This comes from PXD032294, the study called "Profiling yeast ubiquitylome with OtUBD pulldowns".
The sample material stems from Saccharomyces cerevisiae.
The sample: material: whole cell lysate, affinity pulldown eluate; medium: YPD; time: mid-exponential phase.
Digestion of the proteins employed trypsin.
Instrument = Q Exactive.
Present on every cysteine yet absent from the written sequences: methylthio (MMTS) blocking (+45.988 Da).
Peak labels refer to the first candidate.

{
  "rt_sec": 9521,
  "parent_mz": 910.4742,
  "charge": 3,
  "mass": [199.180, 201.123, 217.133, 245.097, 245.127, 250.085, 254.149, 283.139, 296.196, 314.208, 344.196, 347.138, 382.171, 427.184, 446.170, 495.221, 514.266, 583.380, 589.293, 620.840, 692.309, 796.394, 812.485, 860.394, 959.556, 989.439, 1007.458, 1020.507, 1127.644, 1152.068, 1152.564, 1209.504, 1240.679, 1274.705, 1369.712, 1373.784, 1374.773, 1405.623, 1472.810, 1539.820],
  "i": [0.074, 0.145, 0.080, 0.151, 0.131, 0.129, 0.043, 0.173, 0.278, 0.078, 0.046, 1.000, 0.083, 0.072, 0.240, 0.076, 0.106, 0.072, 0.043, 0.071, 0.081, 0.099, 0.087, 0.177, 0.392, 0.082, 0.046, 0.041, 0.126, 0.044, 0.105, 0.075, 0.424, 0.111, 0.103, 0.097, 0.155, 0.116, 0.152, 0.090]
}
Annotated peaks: 959.556: y8 | 1240.679: y11 +PPS | 620.840: y11 2+ | 1369.712: y12 +E | 1539.820: y14 +GI | 1152.068: y20 2+ | 201.123: b2 +LS | 314.208: b3 +I | 296.196: b3-H2O | 1152.564: y20 2+ isotope
Best match: LSIIDETVW[+3.9949]EGIEPPSKDVLDELK (very weak, 35%)